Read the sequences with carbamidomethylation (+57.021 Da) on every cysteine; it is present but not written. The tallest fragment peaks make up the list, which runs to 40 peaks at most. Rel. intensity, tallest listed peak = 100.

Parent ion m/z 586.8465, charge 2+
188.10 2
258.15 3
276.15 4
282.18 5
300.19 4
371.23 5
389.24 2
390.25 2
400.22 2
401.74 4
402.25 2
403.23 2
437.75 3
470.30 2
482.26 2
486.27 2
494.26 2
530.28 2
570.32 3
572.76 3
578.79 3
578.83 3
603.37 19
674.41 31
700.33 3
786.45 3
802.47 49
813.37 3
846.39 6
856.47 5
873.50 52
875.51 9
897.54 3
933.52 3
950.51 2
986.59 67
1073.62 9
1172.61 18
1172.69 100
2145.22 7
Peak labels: 276.15 y2 +EK, 389.24 y3 +I, 603.37 y4 +K[hydroxyisobutyryl], 674.41 y5 +A, 802.47 y6 +Q, 401.74 y6^2, 873.50 y7 +A, 986.59 y8 +L, 1073.62 y9 +S, 300.19 b3 +VSL, 371.23 b4 +A, 570.32 b6 +QA, 897.54 b8 +K[hydroxyisobutyryl]I, 258.15 y2-18, 856.47 y7-17, 282.18 b3-18, 482.26 b5-17, 1172.69 prec, 400.22 internal-SLAQ
Best candidate: VSLAQAK[hydroxyisobutyryl]IEK
Reliability: 0.90
Alternative assignments: none
Modifications: hydroxyisobutyrylation on K7 | Mass error: -2.4 ppm | Matched intensity: 82% | Bond coverage: 8 of 9 | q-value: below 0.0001 | Protein's organism: Mus musculus | Observed mass: 1171.678 Da

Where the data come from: Sample: Mus musculus. enzyme=trypsin. The experiment used timsTOF Pro as its mass spectrometer. These are deconvoluted peaks, so an ion of higher charge, the precursor included, can appear at its 1+ m/z.